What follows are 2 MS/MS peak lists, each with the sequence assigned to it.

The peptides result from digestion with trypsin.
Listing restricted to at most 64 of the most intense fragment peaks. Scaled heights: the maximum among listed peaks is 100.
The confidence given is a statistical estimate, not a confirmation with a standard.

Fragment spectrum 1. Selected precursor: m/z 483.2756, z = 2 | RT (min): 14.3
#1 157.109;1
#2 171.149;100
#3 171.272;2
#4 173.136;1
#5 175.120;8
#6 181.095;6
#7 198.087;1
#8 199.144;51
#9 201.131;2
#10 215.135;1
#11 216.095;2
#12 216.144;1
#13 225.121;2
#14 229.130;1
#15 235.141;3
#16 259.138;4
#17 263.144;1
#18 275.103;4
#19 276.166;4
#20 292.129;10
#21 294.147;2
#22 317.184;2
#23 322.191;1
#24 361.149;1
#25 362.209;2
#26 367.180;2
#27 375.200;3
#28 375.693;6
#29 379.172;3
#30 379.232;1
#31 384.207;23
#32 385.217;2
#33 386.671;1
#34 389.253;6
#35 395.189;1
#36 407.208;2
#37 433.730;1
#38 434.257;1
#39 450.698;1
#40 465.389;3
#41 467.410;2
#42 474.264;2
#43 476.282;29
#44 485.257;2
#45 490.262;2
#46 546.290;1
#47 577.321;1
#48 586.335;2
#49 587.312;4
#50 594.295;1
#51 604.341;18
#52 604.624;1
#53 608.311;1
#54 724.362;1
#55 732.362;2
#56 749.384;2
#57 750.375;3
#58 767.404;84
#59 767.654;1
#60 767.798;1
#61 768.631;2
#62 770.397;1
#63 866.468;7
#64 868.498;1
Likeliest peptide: VVYQSLTR (99%)
Molecular formula: C43H72N12O13 | Intensity explained: 84% | Order not fixed by the main ion series: none
Annotated peaks: a2 = 171.149, y6 = 767.404, b2 = 199.144, y4 = 476.282, y6^2 = 384.207, y5 = 604.341, internal YQ = 292.129, y1 = 175.120, y7 = 866.468, y3 = 389.253, y6-17^2 = 375.693, y2 = 276.166, y5-17 = 587.312, y2-17 = 259.138, y6-17 = 750.375, y6-18^2 = 375.200, precursor-18^2 = 474.264, b3 = 362.209, y5-18 = 586.335, y6-18 = 749.384, b4 = 490.262, y1-18 = 157.109

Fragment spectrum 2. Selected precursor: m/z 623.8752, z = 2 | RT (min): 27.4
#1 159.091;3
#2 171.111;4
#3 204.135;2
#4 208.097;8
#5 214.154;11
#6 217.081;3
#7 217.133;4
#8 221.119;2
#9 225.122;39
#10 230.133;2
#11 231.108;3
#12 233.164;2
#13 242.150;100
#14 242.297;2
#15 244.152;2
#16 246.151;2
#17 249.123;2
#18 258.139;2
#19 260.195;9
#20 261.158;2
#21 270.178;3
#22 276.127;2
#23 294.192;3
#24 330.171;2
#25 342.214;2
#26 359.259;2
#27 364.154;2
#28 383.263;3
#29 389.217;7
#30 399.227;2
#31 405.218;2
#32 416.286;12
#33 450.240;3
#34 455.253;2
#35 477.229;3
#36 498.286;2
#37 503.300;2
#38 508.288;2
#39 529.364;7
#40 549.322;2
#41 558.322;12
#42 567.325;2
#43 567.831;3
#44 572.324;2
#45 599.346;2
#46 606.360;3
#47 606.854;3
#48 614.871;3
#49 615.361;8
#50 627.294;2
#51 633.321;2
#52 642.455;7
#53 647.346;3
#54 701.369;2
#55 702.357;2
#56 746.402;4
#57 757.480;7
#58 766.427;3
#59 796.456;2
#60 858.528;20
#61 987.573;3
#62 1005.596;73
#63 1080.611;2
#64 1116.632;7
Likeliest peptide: LQFTDILGVIK (99%)
Molecular formula: C59H99N13O16 | Intensity explained: 77% | Order not fixed by the main ion series: I10-K11
Annotated peaks: b2 = 242.150, y9 = 1005.596, b2-17 = 225.122, y8 = 858.528, y10-18^2 = 558.322, y4 = 416.286, a2 = 214.154, y2 = 260.195, precursor-17^2 = 615.361, y10-17 = 1116.632, y7 = 757.480, b3 = 389.217, y5 = 529.364, y6 = 642.455, internal LG = 171.111, y9-18 = 987.573, precursor-18^2 = 614.871, internal TD = 217.081, internal ILGV = 383.263, y10^2 = 567.325, internal FT = 249.123, y3 = 359.259, y9^2 = 503.300